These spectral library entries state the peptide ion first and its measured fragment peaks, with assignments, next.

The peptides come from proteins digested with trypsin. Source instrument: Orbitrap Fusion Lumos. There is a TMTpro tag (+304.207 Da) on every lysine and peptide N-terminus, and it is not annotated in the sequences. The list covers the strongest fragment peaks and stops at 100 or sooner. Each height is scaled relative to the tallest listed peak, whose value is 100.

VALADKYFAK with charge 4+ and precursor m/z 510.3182
120.08 30 F immonium
136.08 42 Y immonium
187.07 5 internal AD
191.12 4 internal FA-28
219.11 2 internal FA
226.81 6
226.83 8
230.17 3
233.18 4
261.68 1 y2^2
283.14 6 internal YF-28
285.19 1
287.19 1
294.71 3
300.15 4 internal LAD
304.21 2
305.21 36 intact tag
311.14 2 internal YF
330.22 3
335.22 2 y3^2
376.29 5 a1
388.29 45
404.28 25 b1
405.32 4
447.33 2 a2
451.32 48 y1
461.30 3
474.32 3
475.32 74 b2
522.36 84 y2
548.33 12 internal DK
560.41 3 a3
568.38 3
576.33 3
588.40 46 b3
589.89 12
603.89 100 b6^2
619.37 13 internal ADK
659.44 9 b4
669.42 25 y3
671.42 15
685.42 27 b7^2
711.40 3 internal DKY
725.93 2 y7^2
726.43 2 y7^2 13C
732.45 2 internal LADK
754.44 1
774.47 17 b5
782.44 2 internal ADKY
791.49 7
803.49 2
832.49 4 y4
938.57 1
1045.63 5
1049.64 2
1051.66 2
1180.70 2
1208.68 2
1209.70 2
Confidence in the match: very strong, 99%